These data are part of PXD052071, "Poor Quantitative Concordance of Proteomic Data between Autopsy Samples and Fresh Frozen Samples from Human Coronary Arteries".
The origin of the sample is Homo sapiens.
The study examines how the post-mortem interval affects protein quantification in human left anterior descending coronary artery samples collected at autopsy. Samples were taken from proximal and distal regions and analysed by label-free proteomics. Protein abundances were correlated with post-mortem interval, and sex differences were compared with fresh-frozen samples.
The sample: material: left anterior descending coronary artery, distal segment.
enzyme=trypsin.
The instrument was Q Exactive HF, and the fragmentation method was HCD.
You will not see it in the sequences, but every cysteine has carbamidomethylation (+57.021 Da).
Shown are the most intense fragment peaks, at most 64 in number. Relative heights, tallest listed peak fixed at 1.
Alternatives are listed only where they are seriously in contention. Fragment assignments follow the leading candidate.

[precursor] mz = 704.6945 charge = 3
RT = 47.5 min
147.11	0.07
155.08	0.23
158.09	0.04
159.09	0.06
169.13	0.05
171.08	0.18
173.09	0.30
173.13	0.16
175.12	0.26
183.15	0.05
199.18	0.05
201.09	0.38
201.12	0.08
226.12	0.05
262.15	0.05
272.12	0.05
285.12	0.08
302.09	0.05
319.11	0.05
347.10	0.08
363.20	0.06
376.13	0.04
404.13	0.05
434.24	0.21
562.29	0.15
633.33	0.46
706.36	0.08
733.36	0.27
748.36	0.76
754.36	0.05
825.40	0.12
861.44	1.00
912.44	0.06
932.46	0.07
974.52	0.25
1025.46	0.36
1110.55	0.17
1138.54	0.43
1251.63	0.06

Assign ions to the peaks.
ion	m/z
y1 +R	175.12
y2 +S	262.15
y3 +T	363.20
y4 +A	434.24
y5 +Q	562.29
y6 +A	633.33
y7 +D	748.36
y8 +L	861.44
y9 +I	974.52
b2 +AE	201.09
b3 +A	272.12
b10	1025.46
b11 +L	1138.54
b12 +I	1251.63
y1-NH3	158.09
a2	173.09
a11	1110.55

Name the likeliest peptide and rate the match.
AEAGARPEENLILDAQATSR
Probability correct: 0.99

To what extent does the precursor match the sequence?
With a calculated m/z of 704.6942, the error comes to +0.5 ppm.